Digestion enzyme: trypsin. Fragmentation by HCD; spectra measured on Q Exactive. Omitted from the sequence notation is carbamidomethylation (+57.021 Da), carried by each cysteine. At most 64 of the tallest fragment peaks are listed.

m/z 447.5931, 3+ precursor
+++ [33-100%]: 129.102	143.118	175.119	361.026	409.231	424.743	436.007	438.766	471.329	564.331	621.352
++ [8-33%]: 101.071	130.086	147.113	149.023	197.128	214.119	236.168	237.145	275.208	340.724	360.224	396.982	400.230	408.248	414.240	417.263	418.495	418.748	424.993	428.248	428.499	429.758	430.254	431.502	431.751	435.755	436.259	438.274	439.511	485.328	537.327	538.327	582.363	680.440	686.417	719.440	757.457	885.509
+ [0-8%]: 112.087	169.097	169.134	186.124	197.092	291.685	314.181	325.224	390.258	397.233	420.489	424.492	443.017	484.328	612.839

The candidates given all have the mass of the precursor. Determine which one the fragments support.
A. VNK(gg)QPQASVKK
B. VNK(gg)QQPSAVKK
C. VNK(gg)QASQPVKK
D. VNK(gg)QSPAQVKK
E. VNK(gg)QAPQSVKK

C, sequence VNK(gg)QASQPVKK. How many b and y ions does each candidate match? 7 for A, 7 for B, 10 for C, 7 for D and 8 for E.

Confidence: 99%
Peak assignments:
m/z 101.07: immonium Q
m/z 129.10: y1-H2O
m/z 130.09: y1-NH3
m/z 147.11: y1
m/z 186.12: a2
m/z 197.09: b2-NH3
m/z 214.12: b2
m/z 236.17: y4++
m/z 275.21: y2
m/z 291.69: y5-NH3++
m/z 325.22: int PVK
m/z 471.33: y4
m/z 564.33: y9++
m/z 582.36: y5-NH3
m/z 612.84: y10-NH3++
m/z 621.35: y10++
m/z 686.42: y6
m/z 757.46: y7
m/z 885.51: y8